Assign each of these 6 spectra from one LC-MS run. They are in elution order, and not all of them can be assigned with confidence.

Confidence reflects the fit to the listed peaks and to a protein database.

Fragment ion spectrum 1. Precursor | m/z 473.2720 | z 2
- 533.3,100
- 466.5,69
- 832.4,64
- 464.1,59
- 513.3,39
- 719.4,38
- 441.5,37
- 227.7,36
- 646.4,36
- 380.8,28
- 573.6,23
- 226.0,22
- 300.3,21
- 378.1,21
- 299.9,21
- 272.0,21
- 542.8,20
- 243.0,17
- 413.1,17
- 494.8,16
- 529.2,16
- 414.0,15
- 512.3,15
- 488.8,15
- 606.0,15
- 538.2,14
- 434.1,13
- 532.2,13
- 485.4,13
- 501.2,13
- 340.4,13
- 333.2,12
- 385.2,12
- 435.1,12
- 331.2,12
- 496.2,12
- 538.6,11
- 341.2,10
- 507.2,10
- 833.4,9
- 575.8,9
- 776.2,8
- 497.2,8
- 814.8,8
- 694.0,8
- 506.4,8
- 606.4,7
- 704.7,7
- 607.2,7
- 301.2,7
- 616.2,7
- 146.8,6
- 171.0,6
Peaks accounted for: b2 171.0, y3 333.2, a4 385.2, b4 413.1, y4 434.1, prec-18^2+ 464.1, b5 512.3, y5 533.3, y6 646.4, y8 832.4, y8 isotope 833.4
Rank 1: IGELVTVSK
Probability correct: 95%
Intensity explained: 33%; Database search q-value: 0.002

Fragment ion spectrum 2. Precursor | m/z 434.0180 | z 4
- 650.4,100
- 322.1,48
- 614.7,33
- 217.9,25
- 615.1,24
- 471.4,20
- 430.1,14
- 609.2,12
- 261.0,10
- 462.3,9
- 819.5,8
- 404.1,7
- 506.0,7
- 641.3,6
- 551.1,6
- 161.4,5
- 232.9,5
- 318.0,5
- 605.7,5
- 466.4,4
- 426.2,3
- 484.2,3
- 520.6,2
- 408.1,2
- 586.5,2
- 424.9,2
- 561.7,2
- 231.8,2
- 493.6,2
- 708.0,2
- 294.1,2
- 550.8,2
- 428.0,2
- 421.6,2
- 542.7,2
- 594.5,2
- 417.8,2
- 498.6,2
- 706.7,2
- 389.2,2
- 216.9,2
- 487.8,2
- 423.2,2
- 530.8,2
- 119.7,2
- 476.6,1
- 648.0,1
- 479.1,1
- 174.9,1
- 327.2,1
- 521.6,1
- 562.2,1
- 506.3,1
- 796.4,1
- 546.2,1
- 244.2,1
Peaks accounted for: none
Rank 1: no reliable match

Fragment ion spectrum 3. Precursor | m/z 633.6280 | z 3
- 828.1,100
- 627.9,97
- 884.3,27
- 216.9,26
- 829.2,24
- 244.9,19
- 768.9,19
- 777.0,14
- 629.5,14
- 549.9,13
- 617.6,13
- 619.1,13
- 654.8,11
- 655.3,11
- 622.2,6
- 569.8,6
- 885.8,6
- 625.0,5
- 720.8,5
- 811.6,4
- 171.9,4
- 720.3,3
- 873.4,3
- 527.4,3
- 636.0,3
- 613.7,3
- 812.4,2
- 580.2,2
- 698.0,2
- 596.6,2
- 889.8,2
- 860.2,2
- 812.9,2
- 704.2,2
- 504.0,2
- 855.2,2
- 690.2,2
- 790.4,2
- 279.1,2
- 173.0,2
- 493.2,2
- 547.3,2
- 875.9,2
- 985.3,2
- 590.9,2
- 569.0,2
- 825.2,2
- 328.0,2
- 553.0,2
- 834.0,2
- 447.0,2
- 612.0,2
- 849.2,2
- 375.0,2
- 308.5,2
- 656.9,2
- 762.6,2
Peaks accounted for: y9^2+ 569.8, y10^2+ 619.1, prec-18^3+ 627.9, y11^2+ 654.8, y12^2+ 720.3, y14^2+ 828.1, y15^2+ 884.3
Rank 1: MITNMAVMDFEPESKR
Probability correct: 98%
Intensity explained: 50%; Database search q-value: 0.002

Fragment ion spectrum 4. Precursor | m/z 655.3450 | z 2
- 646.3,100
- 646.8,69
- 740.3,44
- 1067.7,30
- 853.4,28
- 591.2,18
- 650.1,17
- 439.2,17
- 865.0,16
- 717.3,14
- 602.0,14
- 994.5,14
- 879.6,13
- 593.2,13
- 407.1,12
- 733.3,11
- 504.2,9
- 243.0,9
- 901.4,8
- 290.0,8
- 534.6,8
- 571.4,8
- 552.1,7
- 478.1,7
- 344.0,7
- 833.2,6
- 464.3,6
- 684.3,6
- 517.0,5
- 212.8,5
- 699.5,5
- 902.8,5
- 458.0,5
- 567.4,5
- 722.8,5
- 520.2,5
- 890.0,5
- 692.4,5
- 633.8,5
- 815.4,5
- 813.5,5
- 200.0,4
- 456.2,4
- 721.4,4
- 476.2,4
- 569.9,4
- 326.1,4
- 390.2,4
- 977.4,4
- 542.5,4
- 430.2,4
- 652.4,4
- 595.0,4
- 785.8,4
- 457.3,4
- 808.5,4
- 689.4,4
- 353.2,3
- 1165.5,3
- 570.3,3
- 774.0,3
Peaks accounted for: b2 243.0, b3-18 326.1, b3 344.0, y3 407.1, b4-18 439.2, y4 478.1, y9^2+ 534.6, b5 570.3, y5 593.2, prec-18^2+ 646.3, a6 689.4, b6-18 699.5, b6 717.3, y6 740.3, y7 853.4
Rank 1: IETILFDAMEK
Probability correct: 95%
Intensity explained: 42%; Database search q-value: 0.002

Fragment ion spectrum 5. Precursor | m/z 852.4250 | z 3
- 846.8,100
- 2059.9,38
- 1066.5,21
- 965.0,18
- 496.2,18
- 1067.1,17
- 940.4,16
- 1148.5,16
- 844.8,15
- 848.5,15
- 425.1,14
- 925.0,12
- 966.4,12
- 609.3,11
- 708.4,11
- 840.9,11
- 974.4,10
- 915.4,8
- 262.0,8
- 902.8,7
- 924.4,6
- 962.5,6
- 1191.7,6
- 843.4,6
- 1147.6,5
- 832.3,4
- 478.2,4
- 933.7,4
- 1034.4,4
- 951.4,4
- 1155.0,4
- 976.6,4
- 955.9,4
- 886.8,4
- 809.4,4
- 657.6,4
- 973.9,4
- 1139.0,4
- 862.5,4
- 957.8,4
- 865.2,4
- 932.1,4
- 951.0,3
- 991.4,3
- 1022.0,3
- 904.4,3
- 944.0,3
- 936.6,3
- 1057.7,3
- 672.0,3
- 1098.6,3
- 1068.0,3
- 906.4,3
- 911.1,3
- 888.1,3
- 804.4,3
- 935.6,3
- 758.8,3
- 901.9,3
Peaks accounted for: y2 262.0, y3 425.1, y4-18 478.2, y4 496.2, y5 609.3, y6 708.4, y7 809.4, y17-18^2+ 888.1, b18-18^2+ 915.4, b18^2+ 924.4, y8 940.4, b19-18^2+ 965.0, b19^2+ 974.4, b21^2+ 1066.5, b22^2+ 1147.6, b20 2059.9
Rank 1: APQTYDSVVQGIADIGMTVLAYSR
Probability correct: 90%
Intensity explained: 37%; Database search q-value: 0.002

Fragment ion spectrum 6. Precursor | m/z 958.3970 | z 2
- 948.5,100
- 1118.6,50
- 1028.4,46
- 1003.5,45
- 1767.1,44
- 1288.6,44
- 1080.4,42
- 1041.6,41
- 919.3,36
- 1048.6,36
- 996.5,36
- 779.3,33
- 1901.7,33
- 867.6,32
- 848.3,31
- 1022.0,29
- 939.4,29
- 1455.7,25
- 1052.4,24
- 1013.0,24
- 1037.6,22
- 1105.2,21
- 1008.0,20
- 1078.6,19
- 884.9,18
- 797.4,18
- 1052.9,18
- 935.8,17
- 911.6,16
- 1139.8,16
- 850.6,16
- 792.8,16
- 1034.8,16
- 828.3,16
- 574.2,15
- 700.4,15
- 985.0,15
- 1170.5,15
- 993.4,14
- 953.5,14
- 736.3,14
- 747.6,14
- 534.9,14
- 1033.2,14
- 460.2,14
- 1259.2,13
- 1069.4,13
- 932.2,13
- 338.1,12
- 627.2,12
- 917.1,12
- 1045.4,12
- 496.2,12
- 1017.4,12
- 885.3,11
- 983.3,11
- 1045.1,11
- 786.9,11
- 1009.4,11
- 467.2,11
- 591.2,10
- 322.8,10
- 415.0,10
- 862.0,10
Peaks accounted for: none
Rank 1: no confident match

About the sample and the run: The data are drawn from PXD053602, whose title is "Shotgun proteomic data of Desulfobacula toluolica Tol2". Sampled organism(s): Desulfobacula toluolica Tol2. The study compares proteomes of the sulfate-reducing bacterium Desulfobacula toluolica Tol2 grown on different organic substrates, as part of a comparative proteogenomic analysis of six Desulfobacteraceae members. Soluble proteins were analysed by gel-free shotgun proteomics for each substrate condition. The sample: strain: Tol2; material: cells. enzyme=trypsin. The mass spectrometer was Bruker Daltonics amaZon series. Low-resolution MS/MS; allow 0.5 m/z on fragment masses.